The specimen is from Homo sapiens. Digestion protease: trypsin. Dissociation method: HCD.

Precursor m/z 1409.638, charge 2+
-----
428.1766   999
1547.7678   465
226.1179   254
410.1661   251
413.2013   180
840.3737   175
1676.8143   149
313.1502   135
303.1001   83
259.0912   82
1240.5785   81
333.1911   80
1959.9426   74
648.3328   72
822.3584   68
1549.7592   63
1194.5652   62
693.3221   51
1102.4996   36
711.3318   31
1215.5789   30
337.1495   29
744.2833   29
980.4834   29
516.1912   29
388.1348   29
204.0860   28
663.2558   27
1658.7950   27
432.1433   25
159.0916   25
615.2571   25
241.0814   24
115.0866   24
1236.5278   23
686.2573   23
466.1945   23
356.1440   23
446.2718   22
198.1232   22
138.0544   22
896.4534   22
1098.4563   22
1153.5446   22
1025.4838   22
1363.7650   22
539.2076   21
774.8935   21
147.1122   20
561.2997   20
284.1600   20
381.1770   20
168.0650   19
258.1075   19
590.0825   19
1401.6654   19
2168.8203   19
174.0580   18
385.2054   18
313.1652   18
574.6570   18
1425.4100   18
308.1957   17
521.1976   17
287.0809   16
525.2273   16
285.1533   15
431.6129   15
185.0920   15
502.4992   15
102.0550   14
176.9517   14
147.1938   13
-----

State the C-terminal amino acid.
Lysine (K)

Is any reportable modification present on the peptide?
Yes, it carries acetylation on the N-terminus.

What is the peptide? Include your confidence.
(ac)-MEEPQSDPSVEPPLSQETFSDLWK
Certainty: secure, 99%

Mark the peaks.
y1 147.1122; y2 333.1911; y3 446.2718; y4 561.2997; y5 648.3328; y7 896.4534; y8 1025.4838; y9 1153.5446; y10 1240.5785; y13 1547.7678; y14 1676.8143; y17 1959.9426; y17++ 980.4834; b1 174.0580; b2 303.1001; b3 432.1433; b6 744.2833; y14-H2O 1658.7950; int PSV 284.1600; int PPL 308.1957; int PQS 313.1502; int EEP 356.1440; int PSVE 413.2013; int PQSD 428.1766; int PQSDP 525.2273; immonium E 102.0550; immonium W 159.0916

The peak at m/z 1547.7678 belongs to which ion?
The signal at m/z 1547.7678 is annotated y13: the last 13 residues (PPLSQETFSDLWK), charge 1+.